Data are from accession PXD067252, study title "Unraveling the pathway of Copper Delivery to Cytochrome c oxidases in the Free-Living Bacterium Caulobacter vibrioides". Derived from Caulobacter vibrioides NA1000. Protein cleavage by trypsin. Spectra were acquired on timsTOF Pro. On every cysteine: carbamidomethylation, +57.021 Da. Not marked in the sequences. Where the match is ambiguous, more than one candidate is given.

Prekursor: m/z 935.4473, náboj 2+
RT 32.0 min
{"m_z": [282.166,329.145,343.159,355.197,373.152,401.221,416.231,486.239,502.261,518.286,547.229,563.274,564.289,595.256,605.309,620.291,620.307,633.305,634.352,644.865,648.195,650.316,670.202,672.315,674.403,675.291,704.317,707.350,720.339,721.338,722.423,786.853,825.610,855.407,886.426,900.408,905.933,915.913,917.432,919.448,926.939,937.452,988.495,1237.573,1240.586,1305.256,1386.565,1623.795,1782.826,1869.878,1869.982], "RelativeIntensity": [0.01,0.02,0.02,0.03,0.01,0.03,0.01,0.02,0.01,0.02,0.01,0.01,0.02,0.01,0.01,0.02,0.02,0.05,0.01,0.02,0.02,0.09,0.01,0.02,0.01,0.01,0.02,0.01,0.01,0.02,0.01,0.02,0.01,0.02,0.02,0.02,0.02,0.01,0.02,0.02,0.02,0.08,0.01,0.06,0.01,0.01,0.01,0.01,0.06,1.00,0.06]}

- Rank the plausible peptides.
  SPIMGFSYTHVSGTGGSGK - firm

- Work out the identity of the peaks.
    1869.878 p
  650.316 y8
  1782.826 y18
  1237.573 y13
  633.305 b6
  486.239 b5
  886.426 y10
  786.853 y16²⁺
  721.338 y15²⁺
  926.939 p-NH3²⁺
  605.309 a6
  720.339 b7
  563.274 y7

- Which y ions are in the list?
  y7, y8, y10, y13, y15, y16 and y18.

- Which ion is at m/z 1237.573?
  That peak, m/z 1237.573, is y13: the last 13 residues (SYTHVSGTGGSGK), charge 1+.

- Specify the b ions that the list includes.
  b5, b6 and b7.